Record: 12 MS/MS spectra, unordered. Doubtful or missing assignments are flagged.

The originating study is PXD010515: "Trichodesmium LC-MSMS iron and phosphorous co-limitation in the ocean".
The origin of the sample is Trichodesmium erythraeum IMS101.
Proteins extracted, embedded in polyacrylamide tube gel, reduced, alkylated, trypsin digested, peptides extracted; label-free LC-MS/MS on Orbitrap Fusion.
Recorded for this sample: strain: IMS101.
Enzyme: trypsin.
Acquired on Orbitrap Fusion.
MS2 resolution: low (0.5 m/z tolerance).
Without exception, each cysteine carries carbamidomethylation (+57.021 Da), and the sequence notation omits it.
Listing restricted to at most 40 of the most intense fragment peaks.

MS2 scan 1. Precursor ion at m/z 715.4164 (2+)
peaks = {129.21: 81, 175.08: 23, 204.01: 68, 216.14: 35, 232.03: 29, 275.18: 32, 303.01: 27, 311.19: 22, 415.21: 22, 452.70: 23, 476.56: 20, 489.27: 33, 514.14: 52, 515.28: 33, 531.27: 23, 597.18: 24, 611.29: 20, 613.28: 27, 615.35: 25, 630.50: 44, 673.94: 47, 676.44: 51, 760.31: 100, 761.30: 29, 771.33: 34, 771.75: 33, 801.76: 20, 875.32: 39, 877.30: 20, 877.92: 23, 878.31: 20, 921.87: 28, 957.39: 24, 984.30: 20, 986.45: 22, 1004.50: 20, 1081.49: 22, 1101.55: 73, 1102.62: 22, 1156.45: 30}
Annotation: y1-H2O 129.21 | y2 204.01 | y3 275.18 | b3-H2O 311.19 | y5 489.27 | b6-NH3 597.18 | y12 2+ 615.35 | y10-H2O 986.45 | y10 1004.50 | y11 1101.55 | y11 M+1 1102.62
Top hit: LSKPSTEVVTIAGK 90%
Cleavages seen: 6 of 13
Residues whose order the peaks leave open: L1-S2, S5-V9, T10-I11, G13-K14

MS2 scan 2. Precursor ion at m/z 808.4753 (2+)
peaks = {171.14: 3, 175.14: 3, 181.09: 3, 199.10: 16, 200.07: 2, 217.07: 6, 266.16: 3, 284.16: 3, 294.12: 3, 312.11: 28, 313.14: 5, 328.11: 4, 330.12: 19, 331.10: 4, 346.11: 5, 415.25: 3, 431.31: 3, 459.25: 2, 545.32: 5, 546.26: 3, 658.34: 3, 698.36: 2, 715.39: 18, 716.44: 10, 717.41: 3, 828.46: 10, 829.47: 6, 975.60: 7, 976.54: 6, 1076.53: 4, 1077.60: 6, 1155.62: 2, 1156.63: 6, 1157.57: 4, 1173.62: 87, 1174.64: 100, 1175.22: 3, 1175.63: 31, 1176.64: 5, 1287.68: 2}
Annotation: y1 175.14 | b2-H2O 199.10 | b2 217.07 | b3-H2O 312.11 | b3 330.12 | a4 415.25 | y5 545.32 | y6 658.34 | y7-NH3 698.36 | y7 715.39 | y7 M+1 716.44 | y8 828.46 | y8 M+1 829.47 | y9 975.60 | y10 1076.53 | y11-H2O 1155.62 | y11-NH3 1156.63 | y11-NH3 M+1 1157.57 | y11 1173.62
Top hit: ESLIPTFIGLGSILR 99%
Cleavages seen: 10 of 14
Residues whose order the peaks leave open: E1-S2, G11-L14

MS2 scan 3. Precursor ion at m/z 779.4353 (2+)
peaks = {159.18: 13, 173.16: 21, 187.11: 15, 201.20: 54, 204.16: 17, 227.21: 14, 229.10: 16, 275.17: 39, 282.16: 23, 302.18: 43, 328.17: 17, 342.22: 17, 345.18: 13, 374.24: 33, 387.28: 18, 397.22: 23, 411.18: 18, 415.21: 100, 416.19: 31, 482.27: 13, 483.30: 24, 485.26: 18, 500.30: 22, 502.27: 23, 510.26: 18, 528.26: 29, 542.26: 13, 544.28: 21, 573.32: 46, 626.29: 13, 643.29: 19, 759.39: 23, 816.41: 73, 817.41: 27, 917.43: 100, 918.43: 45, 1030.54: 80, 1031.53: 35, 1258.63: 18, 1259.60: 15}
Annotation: imm. W 159.18 | a2 173.16 | y2-NH3 187.11 | b2 201.20 | y2 204.16 | y3 275.17 | b3-H2O 282.16 | y4 374.24 | a4 387.28 | b4-H2O 397.22 | b4 415.21 | b4 M+1 416.19 | y5-NH3 485.26 | a5 500.30 | y5 502.27 | b5-H2O 510.26 | b5 528.26 | y6 573.32 | y7 759.39 | y8 816.41 | y8 M+1 817.41 | y9 917.43 | y9 M+1 918.43 | y10 1030.54 | y10 M+1 1031.53 | y12 1258.63 | y12 M+1 1259.60
Top hit: LSVDIITGWAQVAGK 99%
Cleavages seen: 12 of 14
Residues whose order the peaks leave open: L1-S2, G14-K15

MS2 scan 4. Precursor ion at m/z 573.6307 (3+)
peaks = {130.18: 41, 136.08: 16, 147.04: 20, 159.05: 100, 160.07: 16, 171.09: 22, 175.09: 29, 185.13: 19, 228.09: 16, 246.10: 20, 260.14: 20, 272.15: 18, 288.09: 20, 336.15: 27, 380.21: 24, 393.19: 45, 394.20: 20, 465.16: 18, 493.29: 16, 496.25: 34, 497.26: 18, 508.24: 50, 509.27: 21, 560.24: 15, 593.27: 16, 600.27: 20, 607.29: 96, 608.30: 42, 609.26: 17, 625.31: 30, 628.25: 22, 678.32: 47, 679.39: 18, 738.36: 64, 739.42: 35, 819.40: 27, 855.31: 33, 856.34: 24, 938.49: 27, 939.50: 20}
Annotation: y1 147.04 | imm. W 159.05 | y2-H2O or b3-H2O 228.09 | y2 246.10 | y4 496.25 | y5-H2O 607.29 | y5-H2O M+1 608.30 | y5 625.31 | y6 738.36 | y6 M+1 739.42 | y8 938.49 | y8 M+1 939.50
Top hit: SGTTWTM(ox)SILEHLVK 90%
Cleavages seen: 6 of 14
Residues whose order the peaks leave open: S1-M7, S8-I9, H12-L13

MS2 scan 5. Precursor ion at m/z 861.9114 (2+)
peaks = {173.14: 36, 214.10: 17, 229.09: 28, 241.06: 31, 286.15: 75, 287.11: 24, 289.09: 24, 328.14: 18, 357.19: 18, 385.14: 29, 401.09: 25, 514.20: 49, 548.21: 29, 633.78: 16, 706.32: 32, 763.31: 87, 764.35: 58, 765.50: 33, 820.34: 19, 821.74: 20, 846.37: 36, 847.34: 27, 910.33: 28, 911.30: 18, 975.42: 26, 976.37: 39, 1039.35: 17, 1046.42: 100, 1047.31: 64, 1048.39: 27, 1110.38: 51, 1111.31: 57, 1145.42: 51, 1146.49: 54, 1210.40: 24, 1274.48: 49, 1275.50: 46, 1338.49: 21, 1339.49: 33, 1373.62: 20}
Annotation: b2 173.14 | b3 286.15 | y2 289.09 | a4 357.19 | b4 385.14 | b5 514.20 | y4 548.21 | y6 706.32 | y7 763.31 | y8 910.33 | y8 M+1 911.30 | y9 1039.35 | y10 1110.38 | y12 1338.49
Top hit: TAIVEVAEM(ox)GGTCVNR 99%
Cleavages seen: 11 of 15
Residues whose order the peaks leave open: T1-A2, G11-T12, C13-V14, N15-R16

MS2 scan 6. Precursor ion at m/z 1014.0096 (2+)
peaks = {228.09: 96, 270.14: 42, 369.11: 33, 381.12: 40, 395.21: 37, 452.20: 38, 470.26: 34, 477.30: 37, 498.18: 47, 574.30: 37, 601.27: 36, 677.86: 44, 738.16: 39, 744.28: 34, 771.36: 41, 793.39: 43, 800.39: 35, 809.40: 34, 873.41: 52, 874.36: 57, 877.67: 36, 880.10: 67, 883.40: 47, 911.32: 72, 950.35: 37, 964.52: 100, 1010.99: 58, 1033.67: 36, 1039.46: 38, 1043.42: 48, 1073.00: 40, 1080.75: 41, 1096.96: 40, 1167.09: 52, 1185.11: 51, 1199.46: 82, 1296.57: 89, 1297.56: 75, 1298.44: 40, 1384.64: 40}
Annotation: b2 228.09 | y17 2+ 964.52 | y10 1199.46 | y11 1296.57 | y11 M+1 1297.56
Top hit: VQVGLFSPPSSELFDYNK 60%

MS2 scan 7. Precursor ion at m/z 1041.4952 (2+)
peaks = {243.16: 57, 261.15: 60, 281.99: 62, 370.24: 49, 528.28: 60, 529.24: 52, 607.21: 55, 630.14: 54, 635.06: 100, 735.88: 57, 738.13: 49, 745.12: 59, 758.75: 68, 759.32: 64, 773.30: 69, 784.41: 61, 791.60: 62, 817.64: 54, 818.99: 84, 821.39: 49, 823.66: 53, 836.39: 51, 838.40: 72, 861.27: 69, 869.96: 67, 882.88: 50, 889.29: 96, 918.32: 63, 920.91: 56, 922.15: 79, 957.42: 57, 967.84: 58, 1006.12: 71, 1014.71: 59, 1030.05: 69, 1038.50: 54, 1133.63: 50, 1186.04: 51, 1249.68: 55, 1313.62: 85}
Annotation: b2 243.16 | y2 261.15 | y16 2+ 869.96
Top hit: ELTGPSGQYEGDKQAM(ox)INK 60%

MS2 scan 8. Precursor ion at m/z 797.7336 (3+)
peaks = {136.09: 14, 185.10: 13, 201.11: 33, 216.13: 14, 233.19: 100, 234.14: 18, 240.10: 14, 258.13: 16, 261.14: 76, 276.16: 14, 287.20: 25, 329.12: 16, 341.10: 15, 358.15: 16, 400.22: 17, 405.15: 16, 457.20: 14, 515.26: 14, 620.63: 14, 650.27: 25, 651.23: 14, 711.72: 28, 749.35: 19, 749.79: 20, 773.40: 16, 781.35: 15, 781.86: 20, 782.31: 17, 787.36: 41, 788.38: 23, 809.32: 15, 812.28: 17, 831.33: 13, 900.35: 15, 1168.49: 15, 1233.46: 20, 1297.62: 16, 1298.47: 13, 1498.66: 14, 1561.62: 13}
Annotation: a2 233.19 | y2-H2O 258.13 | b2 261.14 | y2 276.16 | y3 405.15 | y6 650.27 | y14 2+ 781.86 | y7 787.36 | y7 M+1 788.38 | y15 2+ 831.33 | y8 900.35 | y14 1561.62
Top hit: FLLSQAAVSLENAM(ox)LHSSAEEK 90%
Cleavages seen: 8 of 21
Residues whose order the peaks leave open: F1-L2, L3-A7, S9-M14, S17-A19, E21-K22

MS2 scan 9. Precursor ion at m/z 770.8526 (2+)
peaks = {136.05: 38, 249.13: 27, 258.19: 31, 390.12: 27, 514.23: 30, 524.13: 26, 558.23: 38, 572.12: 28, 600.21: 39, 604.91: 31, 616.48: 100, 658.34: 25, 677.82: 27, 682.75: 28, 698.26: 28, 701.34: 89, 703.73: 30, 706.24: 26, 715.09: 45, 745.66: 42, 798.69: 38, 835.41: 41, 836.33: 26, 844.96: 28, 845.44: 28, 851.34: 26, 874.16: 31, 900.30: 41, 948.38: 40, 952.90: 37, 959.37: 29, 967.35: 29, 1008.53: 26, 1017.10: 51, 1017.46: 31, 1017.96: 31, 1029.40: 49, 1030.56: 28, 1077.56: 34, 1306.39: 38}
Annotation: y6 or b6 706.24 | y7 835.41 | y7 M+1 836.33 | y8 or b8 948.38 | y9 1077.56 | y11 1306.39
Top hit: SM(ox)QTELEITEGMR 90%
Cleavages seen: 3 of 12
Residues whose order the peaks leave open: S1-M2, Q3-T4, E5-L6, E7-R13

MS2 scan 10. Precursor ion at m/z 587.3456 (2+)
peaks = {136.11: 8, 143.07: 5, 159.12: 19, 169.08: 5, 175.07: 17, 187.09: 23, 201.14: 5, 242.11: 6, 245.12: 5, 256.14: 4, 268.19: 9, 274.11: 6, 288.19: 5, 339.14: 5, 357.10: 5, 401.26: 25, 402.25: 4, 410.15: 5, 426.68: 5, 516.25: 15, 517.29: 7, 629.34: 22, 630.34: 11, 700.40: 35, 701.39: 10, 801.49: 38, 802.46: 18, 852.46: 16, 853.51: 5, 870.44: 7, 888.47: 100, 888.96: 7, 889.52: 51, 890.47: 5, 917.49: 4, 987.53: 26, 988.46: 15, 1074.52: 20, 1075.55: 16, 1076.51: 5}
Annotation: a2 159.12 | b2-H2O 169.08 | y1 175.07 | b2 187.09 | b3-H2O 268.19 | y2 288.19 | y3 401.26 | y3 M+1 402.25 | y4 516.25 | y5 629.34 | y5 M+1 630.34 | y6 700.40 | y6 M+1 701.39 | y7 801.49 | y7 M+1 802.46 | y8-H2O 870.44 | y8 888.47 | y9 987.53 | y9 M+1 988.46 | y10 1074.52 | y10 M+1 1075.55
Top hit: VSVSTALDLLR 99%
Cleavages seen: 10 of 10
Residues whose order the peaks leave open: none

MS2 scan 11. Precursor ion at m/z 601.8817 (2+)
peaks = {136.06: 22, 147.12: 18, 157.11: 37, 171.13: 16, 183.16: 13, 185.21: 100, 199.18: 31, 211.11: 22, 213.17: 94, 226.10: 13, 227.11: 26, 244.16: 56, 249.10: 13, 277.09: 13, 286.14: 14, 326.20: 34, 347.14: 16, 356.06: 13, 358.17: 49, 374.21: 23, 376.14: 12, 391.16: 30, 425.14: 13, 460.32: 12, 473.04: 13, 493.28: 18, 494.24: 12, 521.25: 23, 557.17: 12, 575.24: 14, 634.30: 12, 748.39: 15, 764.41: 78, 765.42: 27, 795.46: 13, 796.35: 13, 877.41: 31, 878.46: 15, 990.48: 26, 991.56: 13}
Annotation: imm. Y 136.06 | y1 147.12 | a2 185.21 | b2 213.17 | y2-H2O 226.10 | y2-NH3 227.11 | y2 244.16 | b3 326.20 | y3-NH3 374.21 | y3 391.16 | y6 764.41 | y6 M+1 765.42 | y7 877.41 | y7 M+1 878.46 | y8 990.48 | y8 M+1 991.56
Top hit: VLLIYPLFPK 99%
Cleavages seen: 6 of 9
Residues whose order the peaks leave open: V1-L2, Y5-L7

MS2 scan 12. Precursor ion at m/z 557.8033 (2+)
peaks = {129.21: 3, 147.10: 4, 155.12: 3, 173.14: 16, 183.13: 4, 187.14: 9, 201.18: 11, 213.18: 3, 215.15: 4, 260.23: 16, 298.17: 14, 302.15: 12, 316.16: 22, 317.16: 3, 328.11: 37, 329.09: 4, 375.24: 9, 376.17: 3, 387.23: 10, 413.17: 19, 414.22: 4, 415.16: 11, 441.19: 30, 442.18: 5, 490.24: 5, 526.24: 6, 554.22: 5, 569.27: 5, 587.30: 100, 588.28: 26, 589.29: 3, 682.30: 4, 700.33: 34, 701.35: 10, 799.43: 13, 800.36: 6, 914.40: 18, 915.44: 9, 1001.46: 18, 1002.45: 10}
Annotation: y1-H2O 129.21 | y1 147.10 | a2 173.14 | b2-H2O 183.13 | b2 201.18 | y2 260.23 | b3-H2O 298.17 | b3 316.16 | y3 375.24 | y3 M+1 376.17 | a4 387.23 | b4 415.16 | y4 490.24 | y5-H2O 569.27 | y5 587.30 | y5 M+1 588.28 | y6-H2O 682.30 | y6 700.33 | y6 M+1 701.35 | y7 799.43 | y7 M+1 800.36 | y8 914.40 | y8 M+1 915.44 | y9 1001.46 | y9 M+1 1002.45
Top hit: LSDVLPDDIK 99%
Cleavages seen: 9 of 9
Residues whose order the peaks leave open: none